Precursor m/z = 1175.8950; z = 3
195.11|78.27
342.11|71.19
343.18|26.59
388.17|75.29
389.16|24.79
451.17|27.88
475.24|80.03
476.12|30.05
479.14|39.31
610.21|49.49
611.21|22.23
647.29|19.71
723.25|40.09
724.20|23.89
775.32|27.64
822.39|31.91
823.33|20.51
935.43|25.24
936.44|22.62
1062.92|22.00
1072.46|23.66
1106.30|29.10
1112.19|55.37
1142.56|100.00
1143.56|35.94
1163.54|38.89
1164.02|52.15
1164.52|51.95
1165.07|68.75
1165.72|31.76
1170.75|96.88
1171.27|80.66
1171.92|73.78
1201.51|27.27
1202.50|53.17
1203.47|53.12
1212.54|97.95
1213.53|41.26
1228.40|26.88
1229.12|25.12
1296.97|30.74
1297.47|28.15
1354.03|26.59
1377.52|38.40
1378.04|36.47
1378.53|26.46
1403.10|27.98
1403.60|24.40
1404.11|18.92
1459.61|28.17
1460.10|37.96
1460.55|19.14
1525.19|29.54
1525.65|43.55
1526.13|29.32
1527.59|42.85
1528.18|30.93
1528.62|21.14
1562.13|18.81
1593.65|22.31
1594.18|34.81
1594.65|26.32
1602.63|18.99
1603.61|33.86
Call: GHFHMIVIHHKGGQAHHGTQNPSQDQGNSPSGK
Est. probability: 90%
Modifications: none; Calculated monoisotopic mass: 3524.6617 Da; Matched intensity: 35%; Backbone bonds with an ion: 12 of 32; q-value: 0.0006; Source protein: Semenogelin-2 (SEMG2, Q02383); Protein positions: 121-153; Measured neutral mass: 3524.663 Da; Order not shown by the fragments: G1-H2, H10-Q20, P22-N28, P30-K33
Fragment ions:
388.17 → y4
475.24 → y5
1201.51 → y12
195.11 → b2
342.11 → b3
479.14 → b4
610.21 → b5
723.25 → b6
822.39 → b7
935.43 → b8
1072.46 → b9
1106.30 → b20++
1163.54 → b21++
1297.47 → y13-H2O
1202.50 → b22-H2O++
1460.10 → b27-H2O++
451.17 → a4
389.16 → y4 13C
476.12 → y5 13C
611.21 → b5 13C
724.20 → b6 13C
823.33 → b7 13C

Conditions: Source organism: Homo sapiens. The protease here was trypsin. Fragment masses are of low resolution, good to about 0.5 m/z.